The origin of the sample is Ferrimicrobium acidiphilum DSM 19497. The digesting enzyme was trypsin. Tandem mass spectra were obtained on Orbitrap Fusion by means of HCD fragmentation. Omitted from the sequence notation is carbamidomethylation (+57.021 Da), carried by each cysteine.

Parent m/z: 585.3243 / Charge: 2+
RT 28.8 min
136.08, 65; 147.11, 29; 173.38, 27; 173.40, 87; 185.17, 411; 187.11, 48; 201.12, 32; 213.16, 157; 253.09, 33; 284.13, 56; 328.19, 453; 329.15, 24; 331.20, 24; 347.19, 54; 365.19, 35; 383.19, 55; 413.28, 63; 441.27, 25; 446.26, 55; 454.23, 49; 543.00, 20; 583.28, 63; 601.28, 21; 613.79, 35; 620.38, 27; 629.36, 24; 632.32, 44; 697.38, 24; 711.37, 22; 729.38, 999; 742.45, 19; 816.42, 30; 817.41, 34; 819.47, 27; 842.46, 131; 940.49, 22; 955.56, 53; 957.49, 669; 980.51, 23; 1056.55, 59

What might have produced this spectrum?
LVDLPGEVAEK, probability 0.99

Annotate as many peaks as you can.
y1 +K = 147.11; y3 +AE = 347.19; y4 +V = 446.26; y6 +GE = 632.32; y7 +P = 729.38; y7++ = 365.19; y8 +L = 842.46; y9 +D = 957.49; y10 +V = 1056.55; b2 +LV = 213.16; b3 +D = 328.19; b4 +L = 441.27; y7-H2O = 711.37; a2 = 185.17; a4 = 413.28; internal PGE = 284.13; internal DLPG = 383.19; internal PGEVA = 454.23